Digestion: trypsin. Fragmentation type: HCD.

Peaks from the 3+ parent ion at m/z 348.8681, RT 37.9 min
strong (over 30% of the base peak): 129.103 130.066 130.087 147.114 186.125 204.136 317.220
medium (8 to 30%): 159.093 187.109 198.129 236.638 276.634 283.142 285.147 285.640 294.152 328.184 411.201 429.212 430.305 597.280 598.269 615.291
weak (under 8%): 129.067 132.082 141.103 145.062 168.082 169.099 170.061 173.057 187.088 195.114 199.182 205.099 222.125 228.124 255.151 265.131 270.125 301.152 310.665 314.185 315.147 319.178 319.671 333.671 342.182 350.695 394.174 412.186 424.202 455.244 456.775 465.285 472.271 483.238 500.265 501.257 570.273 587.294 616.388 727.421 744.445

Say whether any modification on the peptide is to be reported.
Yes, the peptide is modified: deamidation on N1.

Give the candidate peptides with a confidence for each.
N[Deamidated]GKQWLLGK
Chance of being right: 0.99

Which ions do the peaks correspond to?
129.103 y1-H2O
130.087 y1-NH3
145.062 a2
147.114 y1
159.093 imm(W)
173.057 b2
186.125 y2-H2O
187.109 y2-NH3
204.136 y2
283.142 b3-H2O
301.152 b3
314.185 int GKQ
315.147 int QW
317.220 y3
411.201 b4-H2O
412.186 b4-NH3
429.212 b4
430.305 y4
456.775 y8-NH3++
465.285 y8++
500.265 int GKQW
587.294 a5
597.280 b5-H2O
598.269 b5-NH3
615.291 b5
616.388 y5
727.421 y6-NH3
744.445 y6

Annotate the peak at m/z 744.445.
m/z 744.445 represents y6, namely the last 6 residues (QWLLGK), charge 1+.

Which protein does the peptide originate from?
Oxaloacetate tautomerase FAHD2B, mitochondrial (FAHD2B, Q6P2I3), residues 201 to 209; number of other genes with the same peptide: 1.

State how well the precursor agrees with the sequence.
From the calculated m/z, 348.8661, an error of +5.8 ppm follows.